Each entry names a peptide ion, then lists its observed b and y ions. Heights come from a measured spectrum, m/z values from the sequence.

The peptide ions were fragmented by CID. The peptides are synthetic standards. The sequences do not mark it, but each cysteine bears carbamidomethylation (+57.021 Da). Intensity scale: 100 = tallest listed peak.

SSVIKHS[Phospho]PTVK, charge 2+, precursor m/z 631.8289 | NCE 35
246.181 7 y2
258.163 2 b5²⁺
274.140 27 b3
326.692 1 b6²⁺
347.229 3 y3
374.673 1 y6²⁺
387.224 39 b4
410.192 2 b7²⁺
438.721 5 y7²⁺
444.282 100 y4
495.263 42 y8²⁺
509.242 7 b9²⁺
515.319 16 b5
544.797 52 y9²⁺
558.776 95 b10²⁺
588.313 14 y10²⁺
611.280 30 y5
652.378 6 b6
748.339 50 y6
819.376 21 b7
876.434 31 y7
989.518 11 y8
1017.477 8 b9
1088.586 6 y9
1116.545 24 b10

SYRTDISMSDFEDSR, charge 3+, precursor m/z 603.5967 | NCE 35
204.106 1 b3²⁺
262.151 28 y2
327.148 16 y5²⁺
368.685 8 b6²⁺
377.178 31 y3
384.662 6 y6²⁺
407.204 2 b3
412.201 14 b7²⁺
428.178 36 y7²⁺
477.721 54 b8²⁺
493.698 31 y8²⁺
506.221 65 y4
508.251 18 b4
521.237 41 b9²⁺
537.214 20 y9²⁺
578.751 37 b10²⁺
593.756 4 y10²⁺
623.278 6 b5
652.285 43 b11²⁺
653.289 100 y5
736.362 25 b6
768.316 48 y6
779.844 2 y13²⁺
823.394 34 b7
855.348 52 y7
954.435 12 b8
986.388 4 y8
1041.467 2 b9
1073.420 3 y9
1156.494 5 b10

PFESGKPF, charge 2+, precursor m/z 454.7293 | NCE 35
245.128 55 b2
263.139 51 y2
323.663 1 b6²⁺
332.669 2 y6²⁺
372.190 17 b7²⁺
374.171 32 b3
391.234 3 y3
406.203 6 y7²⁺
448.255 18 y4
461.203 6 b4
518.225 6 b5
535.287 46 y5
646.320 64 b6
664.330 100 y6
811.398 29 y7

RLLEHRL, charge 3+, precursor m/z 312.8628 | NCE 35
132.102 2 y1
213.135 80 y3²⁺
256.663 2 b4²⁺
270.192 74 b2
277.656 8 y4²⁺
288.203 35 y2
325.193 14 b5²⁺
334.198 6 y5²⁺
383.277 100 b3
390.740 4 y6²⁺
403.243 17 b6²⁺
425.262 94 y3
512.319 42 b4
554.305 23 y4
667.389 1 y5

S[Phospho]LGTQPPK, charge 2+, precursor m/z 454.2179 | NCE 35
147.113 2 y1
244.166 5 y2
281.090 17 b2
338.111 5 b3
341.218 100 y3
370.719 1 y7²⁺
439.159 15 b4
469.277 30 y4
567.217 23 b5
570.325 16 y5
627.346 49 y6
664.270 2 b6
761.323 2 b7

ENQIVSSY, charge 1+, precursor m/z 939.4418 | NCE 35
356.145 9 y3
372.151 15 b3
455.214 10 y4
485.235 38 b4
568.298 9 y5
584.304 100 b5
671.336 30 b6
696.356 7 y6
758.368 81 b7